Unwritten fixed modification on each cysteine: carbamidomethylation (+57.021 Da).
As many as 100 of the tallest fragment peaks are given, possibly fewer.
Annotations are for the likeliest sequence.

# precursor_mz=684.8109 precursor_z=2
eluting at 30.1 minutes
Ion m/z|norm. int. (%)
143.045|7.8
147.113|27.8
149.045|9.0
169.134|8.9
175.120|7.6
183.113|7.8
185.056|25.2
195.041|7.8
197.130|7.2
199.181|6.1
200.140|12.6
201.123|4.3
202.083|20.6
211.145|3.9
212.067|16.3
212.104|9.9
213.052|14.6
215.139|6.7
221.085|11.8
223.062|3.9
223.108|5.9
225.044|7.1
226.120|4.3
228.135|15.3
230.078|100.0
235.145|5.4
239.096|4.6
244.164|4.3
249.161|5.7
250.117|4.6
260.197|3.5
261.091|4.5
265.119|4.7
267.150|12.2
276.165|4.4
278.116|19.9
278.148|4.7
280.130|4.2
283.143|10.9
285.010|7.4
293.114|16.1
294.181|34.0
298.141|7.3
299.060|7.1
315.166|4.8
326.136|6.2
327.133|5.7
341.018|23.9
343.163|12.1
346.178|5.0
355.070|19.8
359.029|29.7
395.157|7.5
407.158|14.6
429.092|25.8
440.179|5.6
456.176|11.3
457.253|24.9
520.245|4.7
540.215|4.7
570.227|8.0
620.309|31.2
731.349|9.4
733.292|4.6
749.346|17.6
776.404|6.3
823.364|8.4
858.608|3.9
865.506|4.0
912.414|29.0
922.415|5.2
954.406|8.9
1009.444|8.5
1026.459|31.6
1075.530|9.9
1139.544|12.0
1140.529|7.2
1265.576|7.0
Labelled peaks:
* 147.11 = y1+ +K
* 294.18 = y2+ +F
* 620.31 = y4+ +YY
* 749.35 = y5+ +E
* 912.41 = y6+ +Y
* 1026.46 = y7+ +N
* 1139.54 = y8+ +L
* 230.08 = b2+ +DN
* 343.16 = b3+ +L
* 731.35 = y5-H2O+
* 1009.44 = y7-NH3+
* 212.07 = b2-H2O+
* 213.05 = b2-NH3+
* 326.14 = b3-NH3+
* 440.18 = b4-NH3+
* 202.08 = a2+
* 315.17 = a3+
* 200.14 = NL-CO internal
* 228.14 = NL internal
* 250.12 = NY-CO internal
* 265.12 = YE-CO internal
* 278.12 = NY internal
* 293.11 = YE internal
* 327.13 = YY internal
* 407.16 = NYE internal
* 456.18 = YEY internal
* 520.25 = LNYE internal
Top candidate: DNLNYEYYFK, probability 99%
Elemental formula: C65H85N13O20; Calculated mass: 1367.6034 Da; Share of listed intensity explained: 52%; Bond coverage: 7 of 9; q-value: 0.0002

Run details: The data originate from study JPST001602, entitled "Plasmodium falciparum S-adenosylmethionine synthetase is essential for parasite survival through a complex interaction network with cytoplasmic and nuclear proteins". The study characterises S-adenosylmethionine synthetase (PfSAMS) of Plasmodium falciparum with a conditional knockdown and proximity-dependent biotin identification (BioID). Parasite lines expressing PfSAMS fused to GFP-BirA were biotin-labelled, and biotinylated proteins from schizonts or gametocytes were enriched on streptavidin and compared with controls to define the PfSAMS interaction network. Experimental condition: organism: Plasmodium falciparum; strain: NF54; extract: streptavidin pull-down of biotinylated proteins; method: nanoLC-MS/MS Orbitrap Exploris 480 DDA positive mode. Protease used: trypsin. Fragmentation technique: HCD.